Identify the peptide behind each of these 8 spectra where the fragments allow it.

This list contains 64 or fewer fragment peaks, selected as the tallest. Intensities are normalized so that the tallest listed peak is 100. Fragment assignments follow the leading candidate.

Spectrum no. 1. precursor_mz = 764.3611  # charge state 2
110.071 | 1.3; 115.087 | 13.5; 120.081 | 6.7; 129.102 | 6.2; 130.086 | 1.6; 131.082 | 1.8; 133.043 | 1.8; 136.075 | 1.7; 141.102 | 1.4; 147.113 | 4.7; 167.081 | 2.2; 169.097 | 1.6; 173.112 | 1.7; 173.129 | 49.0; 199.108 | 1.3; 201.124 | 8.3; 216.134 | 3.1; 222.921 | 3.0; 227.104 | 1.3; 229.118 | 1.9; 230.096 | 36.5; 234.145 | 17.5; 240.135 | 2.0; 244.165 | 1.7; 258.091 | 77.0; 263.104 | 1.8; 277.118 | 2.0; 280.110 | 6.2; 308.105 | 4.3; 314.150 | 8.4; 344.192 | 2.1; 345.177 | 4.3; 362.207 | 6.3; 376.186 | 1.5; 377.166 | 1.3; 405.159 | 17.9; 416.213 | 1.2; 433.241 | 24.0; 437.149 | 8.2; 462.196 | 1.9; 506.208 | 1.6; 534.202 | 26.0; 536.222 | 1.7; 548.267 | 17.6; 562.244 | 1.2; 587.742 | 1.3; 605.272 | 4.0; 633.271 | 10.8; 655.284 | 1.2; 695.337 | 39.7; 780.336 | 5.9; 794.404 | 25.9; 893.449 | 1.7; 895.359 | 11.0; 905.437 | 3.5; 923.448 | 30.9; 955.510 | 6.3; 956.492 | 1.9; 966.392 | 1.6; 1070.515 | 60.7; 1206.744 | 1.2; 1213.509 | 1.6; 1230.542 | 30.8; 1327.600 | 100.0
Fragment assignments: 147.11 y1+ +K; 234.15 y2+ +S; 362.21 y3+ +Q; 433.24 y4+ +A; 548.27 y5+ +D; 695.34 y6+ +F; 794.40 y7+ +V; 923.45 y8+ +E; 1070.52 y9+ +F; 1230.54 y10+ +C(cam); 1327.60 y11+ +P; 201.12 b2+ +SI; 605.27 b5+ +PC(cam)F; 129.10 y1-H2O+; 130.09 y1-NH3+; 216.13 y2-H2O+; 344.19 y3-H2O+; 345.18 y3-NH3+; 416.21 y4-NH3+; 905.44 y8-H2O+; 1213.51 y10-NH3+; 173.13 a2+; 229.12 internal EV; 230.10 internal PC(cam)-CO; 258.09 internal PC(cam); 263.10 internal FD; 277.12 internal FE; 280.11 internal C(cam)F-CO; 308.11 internal C(cam)F; 376.19 internal FEV; 405.16 internal PC(cam)F; 437.15 internal C(cam)FE; 462.20 internal FDAQ; 534.20 internal PC(cam)FE; 536.22 internal C(cam)FEV; 633.27 internal PC(cam)FEV; 780.34 internal PC(cam)FEVF; 120.08 imm(F); 133.04 imm(C(cam))
Candidate peptides:
1. SIPC(cam)FEVFDAQSK | 99%
Mods: carbamidomethylation on C4
Molecular formula: C68H102N16O22S
Peptide ends: one end was not made by the enzyme
Order not fixed by the main ion series: S1-I2

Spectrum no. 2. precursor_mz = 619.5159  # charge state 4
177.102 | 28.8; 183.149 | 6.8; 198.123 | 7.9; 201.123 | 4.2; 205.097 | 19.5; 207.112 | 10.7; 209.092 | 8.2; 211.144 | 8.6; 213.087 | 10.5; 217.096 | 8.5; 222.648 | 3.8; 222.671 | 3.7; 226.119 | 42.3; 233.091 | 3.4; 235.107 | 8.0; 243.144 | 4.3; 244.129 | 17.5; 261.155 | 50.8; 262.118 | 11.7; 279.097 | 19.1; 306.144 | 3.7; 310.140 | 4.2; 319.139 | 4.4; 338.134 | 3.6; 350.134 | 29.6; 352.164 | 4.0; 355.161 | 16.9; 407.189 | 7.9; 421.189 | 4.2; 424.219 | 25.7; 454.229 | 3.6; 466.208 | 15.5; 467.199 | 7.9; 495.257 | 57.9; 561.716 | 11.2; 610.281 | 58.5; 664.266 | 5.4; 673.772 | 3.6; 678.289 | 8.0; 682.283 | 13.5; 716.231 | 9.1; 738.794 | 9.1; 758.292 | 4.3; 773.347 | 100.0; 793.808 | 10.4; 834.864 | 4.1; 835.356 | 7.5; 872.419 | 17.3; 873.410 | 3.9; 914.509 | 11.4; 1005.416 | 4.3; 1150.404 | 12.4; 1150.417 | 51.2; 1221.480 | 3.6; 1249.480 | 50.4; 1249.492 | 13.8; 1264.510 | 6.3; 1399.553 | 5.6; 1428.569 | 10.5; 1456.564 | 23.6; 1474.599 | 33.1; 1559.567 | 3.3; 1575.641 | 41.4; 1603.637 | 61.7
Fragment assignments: none
Candidate peptides: unassigned

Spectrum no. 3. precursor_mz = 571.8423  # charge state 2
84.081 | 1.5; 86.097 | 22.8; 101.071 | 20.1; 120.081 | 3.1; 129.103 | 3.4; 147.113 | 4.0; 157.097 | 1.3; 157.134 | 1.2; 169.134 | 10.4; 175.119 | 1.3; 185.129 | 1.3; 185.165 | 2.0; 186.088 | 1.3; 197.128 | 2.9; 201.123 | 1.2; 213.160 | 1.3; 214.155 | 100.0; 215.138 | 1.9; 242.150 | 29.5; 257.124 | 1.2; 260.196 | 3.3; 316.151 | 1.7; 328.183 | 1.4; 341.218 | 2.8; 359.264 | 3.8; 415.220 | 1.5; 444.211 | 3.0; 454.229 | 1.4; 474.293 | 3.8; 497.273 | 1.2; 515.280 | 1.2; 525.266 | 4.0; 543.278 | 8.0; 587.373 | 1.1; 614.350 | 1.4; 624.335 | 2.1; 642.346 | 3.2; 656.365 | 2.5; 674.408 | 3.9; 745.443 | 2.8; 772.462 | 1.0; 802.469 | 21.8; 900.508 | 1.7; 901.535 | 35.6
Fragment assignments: 147.11 y1+ +K; 260.20 y2+ +I; 359.26 y3+ +V; 474.29 y4+ +D; 587.37 y5+ +L; 674.41 y6+ +S; 745.44 y7+ +A; 802.47 y8+ +G; 901.54 y9+ +V; 242.15 b2+ +(cam)-AI; 341.22 b3+ +V; 129.10 y1-H2O+; 101.07 a1+; 214.16 a2+; 157.10 internal VG; 185.17 internal IV-CO; 201.12 internal SL; 213.16 internal IV; 316.15 internal SLD; 415.22 internal SLDV; 84.08 imm(K-NH3); 86.10 imm(L/I)
Candidate peptides:
1. (cam)-AIVGASLDVIK | 70%

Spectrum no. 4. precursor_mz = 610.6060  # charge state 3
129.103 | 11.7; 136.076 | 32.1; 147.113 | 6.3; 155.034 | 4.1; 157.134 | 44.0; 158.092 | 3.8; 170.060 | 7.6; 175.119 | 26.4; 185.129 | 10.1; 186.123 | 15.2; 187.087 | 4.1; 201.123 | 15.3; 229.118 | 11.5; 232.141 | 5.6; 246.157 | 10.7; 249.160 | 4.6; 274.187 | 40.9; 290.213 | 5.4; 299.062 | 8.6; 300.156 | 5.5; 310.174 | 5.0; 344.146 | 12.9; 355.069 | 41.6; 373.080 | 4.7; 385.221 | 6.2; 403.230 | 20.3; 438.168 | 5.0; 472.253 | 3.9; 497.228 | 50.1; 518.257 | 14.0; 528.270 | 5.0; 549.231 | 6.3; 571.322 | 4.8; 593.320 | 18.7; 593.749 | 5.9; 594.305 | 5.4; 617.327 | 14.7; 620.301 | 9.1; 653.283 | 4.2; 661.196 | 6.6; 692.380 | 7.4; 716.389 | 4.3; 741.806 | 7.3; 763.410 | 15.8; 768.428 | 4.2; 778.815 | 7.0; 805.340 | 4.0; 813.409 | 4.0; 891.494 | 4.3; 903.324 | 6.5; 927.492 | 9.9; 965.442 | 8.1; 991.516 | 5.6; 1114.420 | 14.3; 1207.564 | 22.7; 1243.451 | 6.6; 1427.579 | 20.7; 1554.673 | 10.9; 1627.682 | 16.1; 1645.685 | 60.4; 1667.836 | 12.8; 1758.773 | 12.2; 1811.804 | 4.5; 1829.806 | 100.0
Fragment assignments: 175.12 y1+ +R; 274.19 y2+ +V; 403.23 y3+ +E; 518.26 y4+ +D; 617.33 y5+ +V; 716.39 y6+ +V; 927.49 y8+ +PN; 1207.56 y10+ +LE(ca); 1645.69 y13+ +YC(cam)D; 549.23 y13+++; 1758.77 y14+ +I; 185.13 b2+ +AI; 903.32 b7+; 1114.42 b9+ +PN; 1427.58 b12+ +VVD; 158.09 y1-NH3+; 385.22 y3-H2O+; 813.41 y7-NH3+; 653.28 y11-NH3++; 1627.68 y13-H2O+; 157.13 a2+; 1829.81 p+; 201.12 internal DL-CO; 229.12 internal DL; 344.15 internal VDE; 136.08 imm(Y)
Candidate peptides:
1. AIYC(cam)DLEPNVVDEVR plus a calcium ion in place of two protons (+37.947 Da), site not determined | 90%

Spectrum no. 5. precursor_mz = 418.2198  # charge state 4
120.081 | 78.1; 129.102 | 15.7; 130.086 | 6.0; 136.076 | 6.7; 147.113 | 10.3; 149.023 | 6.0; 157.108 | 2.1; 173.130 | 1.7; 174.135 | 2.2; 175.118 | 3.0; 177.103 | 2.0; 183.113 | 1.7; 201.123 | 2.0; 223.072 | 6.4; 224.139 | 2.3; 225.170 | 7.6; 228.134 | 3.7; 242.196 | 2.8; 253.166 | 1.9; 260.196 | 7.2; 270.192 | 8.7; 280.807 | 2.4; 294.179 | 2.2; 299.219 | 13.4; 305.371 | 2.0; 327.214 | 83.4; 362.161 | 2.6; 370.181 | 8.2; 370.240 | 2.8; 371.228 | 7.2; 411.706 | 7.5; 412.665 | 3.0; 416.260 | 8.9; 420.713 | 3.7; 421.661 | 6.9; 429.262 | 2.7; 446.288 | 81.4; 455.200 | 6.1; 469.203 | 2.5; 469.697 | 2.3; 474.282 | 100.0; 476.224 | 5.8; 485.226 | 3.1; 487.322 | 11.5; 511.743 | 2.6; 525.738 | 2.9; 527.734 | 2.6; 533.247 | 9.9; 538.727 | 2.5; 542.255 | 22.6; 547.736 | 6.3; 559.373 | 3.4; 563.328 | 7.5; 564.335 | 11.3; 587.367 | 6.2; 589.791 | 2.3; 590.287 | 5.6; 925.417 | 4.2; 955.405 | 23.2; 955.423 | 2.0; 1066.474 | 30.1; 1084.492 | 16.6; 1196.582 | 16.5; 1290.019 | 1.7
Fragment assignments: 147.11 y1+ +K; 260.20 y2+ +L; 487.32 y4+ +VQ; 420.71 y7++ +SE(ca)V; 485.23 y8++ +E; 542.26 y9++ +N; 1196.58 y10+ +L; 270.19 b2+ +RL; 327.21 b3+ +G; 474.28 b4+ +F; 587.37 b5+ +L; 129.10 y1-H2O+; 130.09 y1-NH3+; 371.23 y3-NH3+; 411.71 y7-H2O++; 476.22 y8-H2O++; 533.25 y9-H2O++; 589.79 y10-H2O++; 590.29 y10-NH3++; 253.17 b2-NH3+; 1066.47 b9-H2O+; 242.20 a2+; 299.22 a3+; 446.29 a4+; 559.37 a5+; 228.13 internal LN; 120.08 imm(F)
Candidate peptides:
1. RLGFLNESEVVQLK with a calcium ion in place of two protons (+37.947 Da) (unlocalised) | 90%

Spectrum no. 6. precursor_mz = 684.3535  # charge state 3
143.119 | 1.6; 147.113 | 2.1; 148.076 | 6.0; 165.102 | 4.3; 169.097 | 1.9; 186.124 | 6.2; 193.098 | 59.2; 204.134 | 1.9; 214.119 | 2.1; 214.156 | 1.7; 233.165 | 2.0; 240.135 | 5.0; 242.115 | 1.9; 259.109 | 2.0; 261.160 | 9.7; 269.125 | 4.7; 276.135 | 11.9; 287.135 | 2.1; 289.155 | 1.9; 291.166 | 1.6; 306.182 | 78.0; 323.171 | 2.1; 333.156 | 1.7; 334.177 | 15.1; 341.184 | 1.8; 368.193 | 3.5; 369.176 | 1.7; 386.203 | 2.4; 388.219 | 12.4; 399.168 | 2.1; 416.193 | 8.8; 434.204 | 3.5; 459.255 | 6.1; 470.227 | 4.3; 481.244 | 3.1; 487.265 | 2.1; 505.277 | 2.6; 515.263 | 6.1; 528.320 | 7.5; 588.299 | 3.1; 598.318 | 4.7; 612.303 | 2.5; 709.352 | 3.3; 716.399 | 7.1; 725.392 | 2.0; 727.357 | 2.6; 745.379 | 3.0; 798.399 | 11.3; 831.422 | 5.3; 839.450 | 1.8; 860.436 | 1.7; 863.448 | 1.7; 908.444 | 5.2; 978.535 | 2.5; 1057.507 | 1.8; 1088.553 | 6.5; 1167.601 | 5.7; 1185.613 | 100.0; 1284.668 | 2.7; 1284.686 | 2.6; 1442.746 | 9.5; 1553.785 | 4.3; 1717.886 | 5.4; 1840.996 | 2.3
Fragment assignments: none
Candidate peptides: none found

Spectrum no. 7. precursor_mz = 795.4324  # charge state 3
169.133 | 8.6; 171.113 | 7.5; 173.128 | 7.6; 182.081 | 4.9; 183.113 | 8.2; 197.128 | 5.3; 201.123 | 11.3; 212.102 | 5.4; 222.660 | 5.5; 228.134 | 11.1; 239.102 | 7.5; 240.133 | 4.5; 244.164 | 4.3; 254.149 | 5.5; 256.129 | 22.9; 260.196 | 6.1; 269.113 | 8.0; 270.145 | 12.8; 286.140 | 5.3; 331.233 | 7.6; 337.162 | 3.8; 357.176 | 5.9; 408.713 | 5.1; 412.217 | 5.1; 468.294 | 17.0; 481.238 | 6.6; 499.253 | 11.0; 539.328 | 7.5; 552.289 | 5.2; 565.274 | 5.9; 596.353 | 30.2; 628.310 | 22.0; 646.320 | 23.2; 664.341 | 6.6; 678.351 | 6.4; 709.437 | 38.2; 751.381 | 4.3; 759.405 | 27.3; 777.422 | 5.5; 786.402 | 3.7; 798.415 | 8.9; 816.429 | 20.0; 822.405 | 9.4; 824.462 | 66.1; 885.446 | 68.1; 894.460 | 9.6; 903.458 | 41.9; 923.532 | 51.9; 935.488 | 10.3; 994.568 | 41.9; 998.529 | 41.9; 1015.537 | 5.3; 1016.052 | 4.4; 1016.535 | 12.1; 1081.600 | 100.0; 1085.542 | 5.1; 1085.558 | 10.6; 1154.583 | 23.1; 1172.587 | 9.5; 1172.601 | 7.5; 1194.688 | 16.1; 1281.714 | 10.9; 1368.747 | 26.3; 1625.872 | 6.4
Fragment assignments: 260.20 y2+ +IK; 331.23 y3+ +A; 468.29 y4+ +H; 539.33 y5+ +A; 596.35 y6+ +G; 709.44 y7+ +L; 824.46 y8+ +D; 923.53 y9+ +V; 994.57 y10+ +A; 1081.60 y11+ +S; 1194.69 y12+ +L; 1281.71 y13+ +S; 1368.75 y14+ +S; 1625.87 y17+ +GSL; 1015.54 y21++; 256.13 b2+ +(cam)-TP; 412.22 b4+ +VG; 499.25 b5+ +S; 646.32 b6+ +F; 759.41 b7+ +L; 816.43 b8+ +G; 903.46 b9+ +S; 1016.54 b10+ +L; 481.24 b5-H2O+; 628.31 b6-H2O+; 798.42 b8-H2O+; 885.45 b9-H2O+; 998.53 b10-H2O+; 1085.56 b11-H2O+; 1172.60 b12-H2O+; 228.13 a2+; 169.13 internal PV-CO; 171.11 internal LG; 173.13 internal SL-CO; 183.11 internal SL-H2O; 197.13 internal PV; 201.12 internal SL; 254.15 internal PVG; 286.14 internal AVD; 337.16 internal GAHA; 357.18 internal DLGA
Candidate peptides:
1. (cam)-TPVGSFLGSLSSLSAVDLGAHAIK | 75%

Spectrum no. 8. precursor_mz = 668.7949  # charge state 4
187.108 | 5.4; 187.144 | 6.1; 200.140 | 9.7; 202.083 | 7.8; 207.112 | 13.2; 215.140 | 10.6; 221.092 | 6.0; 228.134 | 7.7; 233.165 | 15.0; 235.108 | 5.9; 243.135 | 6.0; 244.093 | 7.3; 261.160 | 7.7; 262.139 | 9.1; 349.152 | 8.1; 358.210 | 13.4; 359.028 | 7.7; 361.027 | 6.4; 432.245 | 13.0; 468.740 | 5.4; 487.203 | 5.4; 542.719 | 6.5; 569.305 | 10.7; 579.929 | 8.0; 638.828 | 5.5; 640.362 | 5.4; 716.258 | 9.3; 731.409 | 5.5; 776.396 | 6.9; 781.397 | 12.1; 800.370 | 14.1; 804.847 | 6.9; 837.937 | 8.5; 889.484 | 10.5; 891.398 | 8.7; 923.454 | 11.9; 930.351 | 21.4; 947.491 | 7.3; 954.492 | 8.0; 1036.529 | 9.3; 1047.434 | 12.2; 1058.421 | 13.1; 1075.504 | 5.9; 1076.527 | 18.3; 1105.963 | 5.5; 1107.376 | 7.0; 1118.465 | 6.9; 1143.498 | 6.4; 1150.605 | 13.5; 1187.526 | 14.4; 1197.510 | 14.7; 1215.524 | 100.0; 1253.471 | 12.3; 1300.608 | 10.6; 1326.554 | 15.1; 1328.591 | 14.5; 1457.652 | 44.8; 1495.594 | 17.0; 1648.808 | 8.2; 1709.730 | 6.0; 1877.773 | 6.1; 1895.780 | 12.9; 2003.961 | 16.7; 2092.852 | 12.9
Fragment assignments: none
Candidate peptides: no reliable match

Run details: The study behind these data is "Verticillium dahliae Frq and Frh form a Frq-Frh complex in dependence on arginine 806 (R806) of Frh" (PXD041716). The sample was prepared from Verticillium dahliae JR2. The peptides result from digestion with trypsin. Instrument | Q Exactive HF. Charge deconvolution was applied to those fragments whose charge was readable.